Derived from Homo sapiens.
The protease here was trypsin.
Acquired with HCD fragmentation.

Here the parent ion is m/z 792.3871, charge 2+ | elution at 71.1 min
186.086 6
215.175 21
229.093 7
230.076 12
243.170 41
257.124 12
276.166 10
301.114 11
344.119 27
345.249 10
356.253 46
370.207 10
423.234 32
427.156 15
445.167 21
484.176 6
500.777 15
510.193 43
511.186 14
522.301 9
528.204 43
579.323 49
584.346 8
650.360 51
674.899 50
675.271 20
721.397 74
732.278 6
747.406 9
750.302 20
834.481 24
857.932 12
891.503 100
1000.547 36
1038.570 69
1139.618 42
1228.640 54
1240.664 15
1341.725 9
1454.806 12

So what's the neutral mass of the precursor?
1582.760 Da; that is (m/z − 1.00728) times 2.

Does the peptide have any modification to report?
Yes. Modification entry: carbamylation on the N-terminus.

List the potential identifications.
[Carbamyl]-ANDTTFGLAAGVFTR
Estimated confidence: 0.90

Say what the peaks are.
- 229.093: b2
- 230.076: internal-ND
- 276.166: y2
- 344.119: b3
- 423.234: y3
- 427.156: b4-H2O
- 445.167: b4
- 522.301: y4
- 528.204: b5-H2O
- 579.323: y5
- 650.360: y6
- 675.271: b6-H2O
- 721.397: y7
- 750.302: b7
- 834.481: y8
- 891.503: y9
- 1038.570: y10
- 1139.618: y11
- 1240.664: y12

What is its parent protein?
4-trimethylaminobutyraldehyde dehydrogenase (ALDH9A1, P49189), residues 412 to 426.

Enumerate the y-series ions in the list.
y2, y3, y4, y5, y6, y7, y8, y9, y10, y11 and y12.

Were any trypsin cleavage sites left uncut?
None.